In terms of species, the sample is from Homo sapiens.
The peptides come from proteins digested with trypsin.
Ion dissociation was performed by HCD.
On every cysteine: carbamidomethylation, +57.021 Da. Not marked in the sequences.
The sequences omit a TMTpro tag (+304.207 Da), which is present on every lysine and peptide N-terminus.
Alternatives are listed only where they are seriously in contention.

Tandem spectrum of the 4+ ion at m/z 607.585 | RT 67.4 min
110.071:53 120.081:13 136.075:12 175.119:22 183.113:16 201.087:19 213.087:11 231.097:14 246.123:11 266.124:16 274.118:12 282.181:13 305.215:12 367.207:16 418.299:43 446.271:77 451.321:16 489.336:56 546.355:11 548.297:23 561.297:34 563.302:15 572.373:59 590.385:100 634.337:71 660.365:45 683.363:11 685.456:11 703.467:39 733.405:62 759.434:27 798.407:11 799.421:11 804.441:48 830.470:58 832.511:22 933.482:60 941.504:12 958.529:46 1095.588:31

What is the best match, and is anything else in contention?
LATLETEAAQHQAVVDGLTR, 99%

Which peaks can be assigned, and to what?
110.071 H immonium
175.119 y1
201.087 internal-EA
213.087 internal-ET-H2O
231.097 internal-ET
266.124 internal-QH
305.215 whole tag
418.299 b1
446.271 y4
489.336 b2
548.297 y10++
561.297 y5
572.373 b3-H2O
590.385 b3
660.365 y6
683.363 y13++
685.456 b4-H2O
703.467 b4
759.434 y7
798.407 y15++
799.421 b12++
830.470 y8
832.511 b5
941.504 y9-NH3
958.529 y9
1095.588 y10

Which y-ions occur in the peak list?
y1, y4, y5, y6, y7, y8, y9, y10, y13 and y15.

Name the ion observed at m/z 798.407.
The m/z 798.407 peak is y15++, meaning the last 15 residues (TEAAQHQAVVDGLTR), charge 2+.

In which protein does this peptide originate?
Protein phosphatase 1 regulatory subunit 21 (PPP1R21, Q6ZMI0), residues 144 to 163.

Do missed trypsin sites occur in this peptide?
No, none.